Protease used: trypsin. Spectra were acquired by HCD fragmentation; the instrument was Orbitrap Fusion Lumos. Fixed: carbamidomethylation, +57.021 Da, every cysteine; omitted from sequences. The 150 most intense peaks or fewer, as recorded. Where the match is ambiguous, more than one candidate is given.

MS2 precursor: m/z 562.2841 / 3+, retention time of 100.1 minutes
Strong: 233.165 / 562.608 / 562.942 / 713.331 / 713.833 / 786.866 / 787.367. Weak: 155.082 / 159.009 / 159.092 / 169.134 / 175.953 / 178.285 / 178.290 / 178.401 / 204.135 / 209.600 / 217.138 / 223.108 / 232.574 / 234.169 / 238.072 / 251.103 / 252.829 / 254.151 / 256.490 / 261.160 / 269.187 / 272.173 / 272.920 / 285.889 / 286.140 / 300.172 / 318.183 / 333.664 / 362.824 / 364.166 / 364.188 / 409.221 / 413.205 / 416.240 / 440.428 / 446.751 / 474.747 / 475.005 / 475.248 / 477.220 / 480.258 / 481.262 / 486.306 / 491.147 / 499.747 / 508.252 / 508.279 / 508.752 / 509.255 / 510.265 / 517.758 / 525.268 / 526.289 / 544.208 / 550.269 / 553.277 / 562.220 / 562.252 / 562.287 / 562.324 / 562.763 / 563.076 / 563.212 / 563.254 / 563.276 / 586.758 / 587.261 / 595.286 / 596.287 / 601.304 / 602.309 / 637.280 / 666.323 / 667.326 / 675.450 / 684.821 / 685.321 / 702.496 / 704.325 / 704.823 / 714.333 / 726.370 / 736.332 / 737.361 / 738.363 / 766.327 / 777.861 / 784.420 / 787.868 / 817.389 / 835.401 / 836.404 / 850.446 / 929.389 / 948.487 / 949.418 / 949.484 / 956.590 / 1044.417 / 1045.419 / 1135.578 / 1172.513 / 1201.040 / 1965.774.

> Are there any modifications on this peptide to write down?
The answer is no.

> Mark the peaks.
159.092: immonium W
223.108: a2
251.103: b2
286.140: int. ADV
333.664: y6^2
364.188: b3
409.221: y3
480.258: y4
481.262: y4+i
550.269: b4
562.287: prec^3
595.286: y5
596.287: y5+i
666.323: y6
667.326: y6+i
736.332: b6
737.361: y7
738.363: y7+i
817.389: b7-H2O
835.401: b7
836.404: b7+i
850.446: y8
948.487: b8
949.484: b8+i
1135.578: y11

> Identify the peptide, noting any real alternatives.
SYLWADVLAADAFSR [high]

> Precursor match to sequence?
With a calculated m/z of 562.2825, the error comes to +2.8 ppm.